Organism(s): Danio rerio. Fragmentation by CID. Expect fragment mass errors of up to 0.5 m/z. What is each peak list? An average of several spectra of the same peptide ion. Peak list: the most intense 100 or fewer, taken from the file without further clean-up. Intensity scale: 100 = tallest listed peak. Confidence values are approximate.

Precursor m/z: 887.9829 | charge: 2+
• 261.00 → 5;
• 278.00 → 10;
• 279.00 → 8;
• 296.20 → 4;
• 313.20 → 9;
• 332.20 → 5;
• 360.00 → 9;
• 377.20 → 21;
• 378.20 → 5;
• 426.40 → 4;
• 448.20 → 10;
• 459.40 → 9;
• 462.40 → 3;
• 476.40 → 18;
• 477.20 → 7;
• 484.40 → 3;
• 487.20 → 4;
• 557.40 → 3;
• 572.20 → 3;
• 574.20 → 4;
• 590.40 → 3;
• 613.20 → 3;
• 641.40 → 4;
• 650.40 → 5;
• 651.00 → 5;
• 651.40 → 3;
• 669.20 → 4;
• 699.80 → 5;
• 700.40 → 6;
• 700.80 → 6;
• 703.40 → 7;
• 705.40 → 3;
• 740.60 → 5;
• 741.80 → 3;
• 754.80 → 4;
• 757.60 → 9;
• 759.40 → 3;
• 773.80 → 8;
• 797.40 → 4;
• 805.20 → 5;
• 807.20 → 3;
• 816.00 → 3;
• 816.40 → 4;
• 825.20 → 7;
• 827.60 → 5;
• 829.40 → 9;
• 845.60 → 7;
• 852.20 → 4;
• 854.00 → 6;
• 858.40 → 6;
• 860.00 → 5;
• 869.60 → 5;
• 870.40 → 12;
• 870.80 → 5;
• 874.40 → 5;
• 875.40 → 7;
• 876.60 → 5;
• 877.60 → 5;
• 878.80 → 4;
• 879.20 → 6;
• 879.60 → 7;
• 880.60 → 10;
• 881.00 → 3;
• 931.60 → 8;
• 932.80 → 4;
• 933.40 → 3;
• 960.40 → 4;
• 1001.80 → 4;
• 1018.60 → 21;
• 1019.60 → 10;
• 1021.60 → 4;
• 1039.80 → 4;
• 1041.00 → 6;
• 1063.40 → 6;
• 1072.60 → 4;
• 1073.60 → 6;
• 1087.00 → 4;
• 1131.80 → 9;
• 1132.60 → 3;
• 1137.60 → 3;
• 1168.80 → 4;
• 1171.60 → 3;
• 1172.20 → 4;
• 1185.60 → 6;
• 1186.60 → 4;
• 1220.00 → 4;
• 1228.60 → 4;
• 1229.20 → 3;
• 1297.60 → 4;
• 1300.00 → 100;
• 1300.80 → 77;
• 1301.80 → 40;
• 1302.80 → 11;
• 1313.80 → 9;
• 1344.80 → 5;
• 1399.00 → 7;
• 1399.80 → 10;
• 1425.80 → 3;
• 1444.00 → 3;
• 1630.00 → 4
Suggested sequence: YNVVPALSDILQESVK, probability 99%
Chemical formula: C80H131N19O26 | Calculated monoisotopic mass: 1773.9513 Da | Bonds covered: 8 of 15 | Residues whose order the peaks leave open: Y1-N2, P5-A6, S8-I10, E13-K16
Peak identities: y12 = 1300.00, y12 iso1 = 1300.80, y9 = 1018.60, b3 = 377.20, b4 = 476.40, y9 iso1 = 1019.60, b2 = 278.00, a4 = 448.20, b3-NH3 = 360.00, b12 = 1313.80, b4-NH3 = 459.40, b7 = 757.60, y10 = 1131.80, y6 = 703.40, y13 = 1399.00, b4 iso1 = 477.20, b3 iso1 = 378.20, b8-NH3 = 827.60, b10 = 1072.60, b11-NH3 = 1168.80, y4 = 462.40, b13-NH3 = 1425.80, y5 = 590.40